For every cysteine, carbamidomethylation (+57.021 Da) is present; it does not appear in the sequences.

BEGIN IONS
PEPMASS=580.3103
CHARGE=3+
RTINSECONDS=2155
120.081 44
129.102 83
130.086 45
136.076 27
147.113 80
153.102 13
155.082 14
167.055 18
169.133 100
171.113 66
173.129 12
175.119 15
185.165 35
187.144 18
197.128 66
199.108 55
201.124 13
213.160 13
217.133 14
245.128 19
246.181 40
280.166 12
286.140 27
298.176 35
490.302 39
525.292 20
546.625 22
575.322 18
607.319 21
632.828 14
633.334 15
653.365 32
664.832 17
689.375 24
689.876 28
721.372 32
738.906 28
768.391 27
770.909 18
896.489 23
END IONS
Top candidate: TPVIDGLM[Oxidation]KDYPFVK
Estimated probability: 0.99
Elemental formula: C81H127N17O23S
Theoretical neutral mass: 1737.9011 Da
Mass error: +4.6 ppm
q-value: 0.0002
Residues the ladder does not order: G6-M8
Annotated peaks: 147.11 = y1; 246.18 = y2; 197.13 = y3 2+; 490.30 = y4; 653.37 = y5; 768.39 = y6; 896.49 = y7; 607.32 = y10 2+; 664.83 = y11 2+; 721.37 = y12 2+; 770.91 = y13 2+; 546.63 = y14 3+; 199.11 = b2; 298.18 = b3; 129.10 = y1-H2O; 130.09 = y1-NH3; 575.32 = y10-CH4SO 2+; 632.83 = y11-CH4SO 2+; 689.38 = y12-CH4SO 2+; 738.91 = y13-CH4SO 2+; 280.17 = b3-H2O; 171.11 = a2; 185.17 = VI-CO internal; 213.16 = VI internal; 217.13 = PF-CO internal; 245.13 = PF internal; 286.14 = IDG internal; 120.08 = imm. F; 136.08 = imm. Y; 633.33 = y11-CH4SO 2+ isotope; 689.88 = y12-CH4SO 2+ isotope

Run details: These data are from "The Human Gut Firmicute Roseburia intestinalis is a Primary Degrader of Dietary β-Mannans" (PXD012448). Sample species: Roseburia intestinalis L1-82. The digest was prepared with trypsin. Recorded with HCD fragmentation (instrument: Q Exactive).